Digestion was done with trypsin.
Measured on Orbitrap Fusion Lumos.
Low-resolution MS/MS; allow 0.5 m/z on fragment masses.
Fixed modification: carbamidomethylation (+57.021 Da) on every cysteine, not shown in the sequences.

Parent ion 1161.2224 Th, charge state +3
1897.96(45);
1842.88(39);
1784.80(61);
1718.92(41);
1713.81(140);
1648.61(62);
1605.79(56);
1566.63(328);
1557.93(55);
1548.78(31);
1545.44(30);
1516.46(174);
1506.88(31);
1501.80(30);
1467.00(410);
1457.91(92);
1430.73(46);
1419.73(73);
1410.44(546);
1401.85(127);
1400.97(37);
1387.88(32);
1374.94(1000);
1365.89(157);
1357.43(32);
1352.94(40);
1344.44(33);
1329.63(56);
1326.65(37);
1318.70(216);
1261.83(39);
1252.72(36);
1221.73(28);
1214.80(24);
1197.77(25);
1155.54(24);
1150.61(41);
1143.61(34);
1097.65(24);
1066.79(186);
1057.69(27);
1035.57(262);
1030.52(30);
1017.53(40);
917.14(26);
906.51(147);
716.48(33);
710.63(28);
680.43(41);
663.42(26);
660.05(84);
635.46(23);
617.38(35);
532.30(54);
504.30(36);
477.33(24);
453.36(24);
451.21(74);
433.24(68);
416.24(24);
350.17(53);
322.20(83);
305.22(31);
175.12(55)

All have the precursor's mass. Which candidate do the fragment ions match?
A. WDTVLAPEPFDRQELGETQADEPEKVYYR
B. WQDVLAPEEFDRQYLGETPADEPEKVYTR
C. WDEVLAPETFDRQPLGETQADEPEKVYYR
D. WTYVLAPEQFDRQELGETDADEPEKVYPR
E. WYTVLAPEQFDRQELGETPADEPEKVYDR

Answer: E, WYTVLAPEQFDRQELGETPADEPEKVYDR.

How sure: 99%
Peaks accounted for:
  175.12 y_1+
  322.20 a_2+
  350.17 b_2+
  433.24 b_3-H2O+
  451.21 b_3+
  453.36 y_3+
  532.30 b_4-H2O+
  660.05 y_11++
  680.43 y_5+
  710.63 y_12++
  716.48 b_6-H2O+
  906.51 y_7+
  1017.53 y_8-H2O+
  1035.57 y_8+
  1057.69 y_18-H2O++
  1066.79 y_18++
  1150.61 y_9+
  1197.77 y_20++
  1221.73 y_10+
  1252.72 y_21-H2O++
  1261.83 y_21++
  1318.70 y_11+
  1365.89 y_23-H2O++
  1374.94 y_23++
  1401.85 b_24++
  1410.44 y_24++
  1419.73 y_12+
  1457.91 y_25-H2O++
  1467.00 y_25++
  1506.88 b_12+
  1516.46 y_26++
  1548.78 y_13+
  1557.93 y_27-H2O++
  1566.63 y_27++
  1605.79 y_14+
  1648.61 y_28++
  1718.92 y_15+